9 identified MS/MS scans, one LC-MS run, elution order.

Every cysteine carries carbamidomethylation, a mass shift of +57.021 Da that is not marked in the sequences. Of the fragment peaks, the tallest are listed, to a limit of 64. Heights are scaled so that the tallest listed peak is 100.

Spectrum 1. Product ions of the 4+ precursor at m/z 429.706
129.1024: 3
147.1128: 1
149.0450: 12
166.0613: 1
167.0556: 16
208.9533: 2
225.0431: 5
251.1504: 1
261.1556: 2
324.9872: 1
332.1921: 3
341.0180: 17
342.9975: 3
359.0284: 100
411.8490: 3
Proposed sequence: IHDTTGKDCQDIANK (prob. 90%)
Ion assignments:
129.1024: 3 = y1-H2O
147.1128: 1 = y1
149.0450: 12 = none
166.0613: 1 = none
167.0556: 16 = none
208.9533: 2 = none
225.0431: 5 = none
251.1504: 1 = b2
261.1556: 2 = y2
324.9872: 1 = none
332.1921: 3 = y3
341.0180: 17 = none
342.9975: 3 = none
359.0284: 100 = none
411.8490: 3 = none

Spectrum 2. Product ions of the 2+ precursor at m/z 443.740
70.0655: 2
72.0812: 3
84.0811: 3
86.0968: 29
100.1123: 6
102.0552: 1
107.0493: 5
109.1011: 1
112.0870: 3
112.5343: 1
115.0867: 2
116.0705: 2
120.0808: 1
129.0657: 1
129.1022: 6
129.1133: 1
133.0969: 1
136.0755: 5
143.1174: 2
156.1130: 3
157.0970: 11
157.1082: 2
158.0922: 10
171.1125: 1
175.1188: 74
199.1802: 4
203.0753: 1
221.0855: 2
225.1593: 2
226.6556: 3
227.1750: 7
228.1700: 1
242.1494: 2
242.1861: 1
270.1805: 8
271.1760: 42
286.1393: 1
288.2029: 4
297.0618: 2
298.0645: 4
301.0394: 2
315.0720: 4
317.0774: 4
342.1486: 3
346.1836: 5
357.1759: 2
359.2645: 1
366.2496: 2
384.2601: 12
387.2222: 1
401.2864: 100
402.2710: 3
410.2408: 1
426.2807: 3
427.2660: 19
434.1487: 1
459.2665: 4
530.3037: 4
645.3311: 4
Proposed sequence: AGLDAIGNR (prob. 99%)
Ion assignments:
70.0655: 2 = none
72.0812: 3 = none
84.0811: 3 = none
86.0968: 29 = imm(L/I)
100.1123: 6 = none
102.0552: 1 = none
107.0493: 5 = none
109.1011: 1 = none
112.0870: 3 = imm(R-NH3)
112.5343: 1 = none
115.0867: 2 = none
116.0705: 2 = none
120.0808: 1 = none
129.0657: 1 = b2
129.1022: 6 = none
129.1133: 1 = imm(R)
133.0969: 1 = none
136.0755: 5 = none
143.1174: 2 = none
156.1130: 3 = none
157.0970: 11 = none
157.1082: 2 = y1-H2O
158.0922: 10 = y1-NH3
171.1125: 1 = none
175.1188: 74 = y1
199.1802: 4 = none
203.0753: 1 = none
221.0855: 2 = none
225.1593: 2 = none
226.6556: 3 = none
227.1750: 7 = none
228.1700: 1 = none
242.1494: 2 = b3
242.1861: 1 = none
270.1805: 8 = none
271.1760: 42 = none
286.1393: 1 = int(GLD)
288.2029: 4 = none
297.0618: 2 = none
298.0645: 4 = none
301.0394: 2 = none
315.0720: 4 = none
317.0774: 4 = none
342.1486: 3 = none
346.1836: 5 = y3
357.1759: 2 = b4
359.2645: 1 = none
366.2496: 2 = none
384.2601: 12 = none
387.2222: 1 = none
401.2864: 100 = none
402.2710: 3 = none
410.2408: 1 = none
426.2807: 3 = none
427.2660: 19 = none
434.1487: 1 = none
459.2665: 4 = y4
530.3037: 4 = y5
645.3311: 4 = y6

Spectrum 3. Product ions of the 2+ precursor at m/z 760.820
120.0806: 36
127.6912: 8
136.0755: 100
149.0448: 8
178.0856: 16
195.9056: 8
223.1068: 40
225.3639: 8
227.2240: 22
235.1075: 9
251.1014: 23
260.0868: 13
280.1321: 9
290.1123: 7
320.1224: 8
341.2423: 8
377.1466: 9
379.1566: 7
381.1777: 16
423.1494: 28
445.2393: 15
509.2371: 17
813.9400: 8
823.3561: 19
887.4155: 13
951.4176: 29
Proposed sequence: YSGDFGADAQGAM(+15.99)SK (prob. 90%)
Ion assignments:
120.0806: 36 = imm(F)
127.6912: 8 = none
136.0755: 100 = imm(Y)
149.0448: 8 = none
178.0856: 16 = none
195.9056: 8 = none
223.1068: 40 = a2
225.3639: 8 = none
227.2240: 22 = none
235.1075: 9 = none
251.1014: 23 = b2
260.0868: 13 = int(SGD)
280.1321: 9 = none
290.1123: 7 = b3-H2O
320.1224: 8 = int(GDF)
341.2423: 8 = none
377.1466: 9 = int(GDFG)
379.1566: 7 = none
381.1777: 16 = y3
423.1494: 28 = b4
445.2393: 15 = y5-CH4SO
509.2371: 17 = y5
813.9400: 8 = none
823.3561: 19 = y8
887.4155: 13 = y10-CH4SO
951.4176: 29 = y10

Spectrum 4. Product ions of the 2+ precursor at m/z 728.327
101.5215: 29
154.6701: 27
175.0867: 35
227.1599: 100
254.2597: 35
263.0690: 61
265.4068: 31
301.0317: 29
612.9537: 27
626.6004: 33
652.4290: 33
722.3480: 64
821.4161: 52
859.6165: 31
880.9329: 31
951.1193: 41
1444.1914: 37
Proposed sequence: M(+15.99)DGSDIVTCVNTK (prob. 90%)
Ion assignments:
101.5215: 29 = none
154.6701: 27 = none
175.0867: 35 = none
227.1599: 100 = none
254.2597: 35 = none
263.0690: 61 = b2
265.4068: 31 = none
301.0317: 29 = none
612.9537: 27 = none
626.6004: 33 = none
652.4290: 33 = none
722.3480: 64 = y6
821.4161: 52 = y7
859.6165: 31 = none
880.9329: 31 = none
951.1193: 41 = none
1444.1914: 37 = none

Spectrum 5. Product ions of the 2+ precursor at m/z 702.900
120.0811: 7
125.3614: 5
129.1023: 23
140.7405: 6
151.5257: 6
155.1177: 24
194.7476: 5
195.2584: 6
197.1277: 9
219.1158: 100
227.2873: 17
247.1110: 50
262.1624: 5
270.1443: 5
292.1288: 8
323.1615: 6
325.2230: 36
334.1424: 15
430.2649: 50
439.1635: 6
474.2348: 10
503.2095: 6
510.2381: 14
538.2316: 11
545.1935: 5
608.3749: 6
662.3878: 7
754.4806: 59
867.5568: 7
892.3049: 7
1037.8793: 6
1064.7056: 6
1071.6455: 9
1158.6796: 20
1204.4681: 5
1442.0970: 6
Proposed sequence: M(+15.99)VSGFIPVKPSVK (prob. 90%)
Ion assignments:
120.0811: 7 = imm(F)
125.3614: 5 = none
129.1023: 23 = y1-H2O
140.7405: 6 = none
151.5257: 6 = none
155.1177: 24 = none
194.7476: 5 = none
195.2584: 6 = none
197.1277: 9 = int(PV)
219.1158: 100 = a2
227.2873: 17 = none
247.1110: 50 = b2
262.1624: 5 = none
270.1443: 5 = b3-CH4SO
292.1288: 8 = int(SGF)
323.1615: 6 = none
325.2230: 36 = int(PVK)
334.1424: 15 = b3
430.2649: 50 = y4
439.1635: 6 = none
474.2348: 10 = b5-CH4SO
503.2095: 6 = none
510.2381: 14 = a5
538.2316: 11 = b5
545.1935: 5 = none
608.3749: 6 = int(PVKPSV)
662.3878: 7 = none
754.4806: 59 = y7
867.5568: 7 = y8
892.3049: 7 = none
1037.8793: 6 = none
1064.7056: 6 = none
1071.6455: 9 = y10
1158.6796: 20 = y11
1204.4681: 5 = none
1442.0970: 6 = none

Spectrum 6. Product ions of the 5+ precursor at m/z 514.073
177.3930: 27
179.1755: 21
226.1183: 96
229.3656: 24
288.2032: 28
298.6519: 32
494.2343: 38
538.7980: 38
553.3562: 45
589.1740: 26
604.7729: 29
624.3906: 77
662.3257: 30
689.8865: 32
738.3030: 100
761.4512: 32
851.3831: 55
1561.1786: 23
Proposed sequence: AADHVEDLPGALSTLSDLHAHKLR (prob. 90%)
Ion assignments:
177.3930: 27 = none
179.1755: 21 = none
226.1183: 96 = int(PGA)
229.3656: 24 = none
288.2032: 28 = y2
298.6519: 32 = none
494.2343: 38 = b5
538.7980: 38 = y9(2+)
553.3562: 45 = y4
589.1740: 26 = none
604.7729: 29 = none
624.3906: 77 = y5
662.3257: 30 = none
689.8865: 32 = none
738.3030: 100 = b7
761.4512: 32 = y6
851.3831: 55 = b8
1561.1786: 23 = none

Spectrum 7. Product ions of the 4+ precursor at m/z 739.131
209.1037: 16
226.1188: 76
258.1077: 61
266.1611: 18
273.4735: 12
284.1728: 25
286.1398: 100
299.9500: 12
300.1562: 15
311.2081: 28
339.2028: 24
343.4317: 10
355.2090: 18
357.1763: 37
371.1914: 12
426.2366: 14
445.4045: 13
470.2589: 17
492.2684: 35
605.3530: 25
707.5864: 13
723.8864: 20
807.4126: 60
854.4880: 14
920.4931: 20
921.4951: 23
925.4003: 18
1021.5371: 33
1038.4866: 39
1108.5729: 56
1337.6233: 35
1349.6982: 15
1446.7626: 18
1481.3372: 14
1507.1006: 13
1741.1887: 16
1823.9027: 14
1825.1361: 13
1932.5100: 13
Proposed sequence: VADALTNAASHLDDLPGALSTLSDLHAHK (prob. 90%)
Ion assignments:
209.1037: 16 = int(HA)
226.1188: 76 = int(PGA)
258.1077: 61 = int(ADA)
266.1611: 18 = y2-H2O
273.4735: 12 = none
284.1728: 25 = y2
286.1398: 100 = b3
299.9500: 12 = none
300.1562: 15 = int(DAL)
311.2081: 28 = none
339.2028: 24 = int(LPGA)
343.4317: 10 = none
355.2090: 18 = y3
357.1763: 37 = b4
371.1914: 12 = int(ADAL)
426.2366: 14 = int(PGALS)
445.4045: 13 = none
470.2589: 17 = b5
492.2684: 35 = y4
605.3530: 25 = y5
707.5864: 13 = none
723.8864: 20 = y14(2+)
807.4126: 60 = y7
854.4880: 14 = none
920.4931: 20 = y8
921.4951: 23 = y8+i
925.4003: 18 = none
1021.5371: 33 = y9
1038.4866: 39 = none
1108.5729: 56 = y10
1337.6233: 35 = none
1349.6982: 15 = y13
1446.7626: 18 = y14
1481.3372: 14 = none
1507.1006: 13 = none
1741.1887: 16 = none
1823.9027: 14 = none
1825.1361: 13 = none
1932.5100: 13 = none

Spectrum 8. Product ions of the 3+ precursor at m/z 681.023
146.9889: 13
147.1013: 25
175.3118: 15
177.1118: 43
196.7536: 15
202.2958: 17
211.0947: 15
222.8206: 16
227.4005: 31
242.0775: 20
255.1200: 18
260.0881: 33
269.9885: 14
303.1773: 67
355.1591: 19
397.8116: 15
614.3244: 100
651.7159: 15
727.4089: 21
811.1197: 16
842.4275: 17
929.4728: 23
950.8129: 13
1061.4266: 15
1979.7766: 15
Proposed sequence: DGSILNVAAASISDLPVDQR (prob. 90%)
Ion assignments:
146.9889: 13 = none
147.1013: 25 = none
175.3118: 15 = none
177.1118: 43 = none
196.7536: 15 = none
202.2958: 17 = none
211.0947: 15 = none
222.8206: 16 = none
227.4005: 31 = none
242.0775: 20 = b3-H2O
255.1200: 18 = none
260.0881: 33 = b3
269.9885: 14 = none
303.1773: 67 = y2
355.1591: 19 = b4-H2O
397.8116: 15 = none
614.3244: 100 = y5
651.7159: 15 = none
727.4089: 21 = y6
811.1197: 16 = none
842.4275: 17 = y7
929.4728: 23 = y8
950.8129: 13 = none
1061.4266: 15 = none
1979.7766: 15 = none

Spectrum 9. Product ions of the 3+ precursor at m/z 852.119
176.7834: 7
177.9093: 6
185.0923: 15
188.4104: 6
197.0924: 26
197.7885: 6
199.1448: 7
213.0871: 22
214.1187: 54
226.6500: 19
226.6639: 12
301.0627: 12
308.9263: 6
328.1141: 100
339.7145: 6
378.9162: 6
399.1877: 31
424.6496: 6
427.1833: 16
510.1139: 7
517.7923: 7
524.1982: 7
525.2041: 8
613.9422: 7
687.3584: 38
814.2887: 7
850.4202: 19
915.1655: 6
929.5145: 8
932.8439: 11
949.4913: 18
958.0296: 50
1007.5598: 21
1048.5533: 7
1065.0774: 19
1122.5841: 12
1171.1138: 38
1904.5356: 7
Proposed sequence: VNPDDVGGEALGRLLVVYPWTQR (prob. 90%)
Ion assignments:
176.7834: 7 = none
177.9093: 6 = none
185.0923: 15 = int(PD-CO)
188.4104: 6 = none
197.0924: 26 = b2-NH3
197.7885: 6 = none
199.1448: 7 = int(VV)
213.0871: 22 = int(PD)
214.1187: 54 = b2
226.6500: 19 = none
226.6639: 12 = none
301.0627: 12 = none
308.9263: 6 = none
328.1141: 100 = int(PDD)
339.7145: 6 = none
378.9162: 6 = none
399.1877: 31 = none
424.6496: 6 = none
427.1833: 16 = int(PDDV)
510.1139: 7 = none
517.7923: 7 = none
524.1982: 7 = b5-NH3
525.2041: 8 = none
613.9422: 7 = none
687.3584: 38 = y5
814.2887: 7 = none
850.4202: 19 = y6
915.1655: 6 = none
929.5145: 8 = y16(2+)
932.8439: 11 = none
949.4913: 18 = y7
958.0296: 50 = y17(2+)
1007.5598: 21 = y18(2+)
1048.5533: 7 = y8
1065.0774: 19 = y19(2+)
1122.5841: 12 = y20(2+)
1171.1138: 38 = y21(2+)
1904.5356: 7 = none

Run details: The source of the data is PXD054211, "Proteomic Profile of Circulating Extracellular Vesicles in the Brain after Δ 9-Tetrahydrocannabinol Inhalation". Species of origin: Rattus norvegicus. Digestion: trypsin. Instrument of acquisition: Q Exactive HF-X.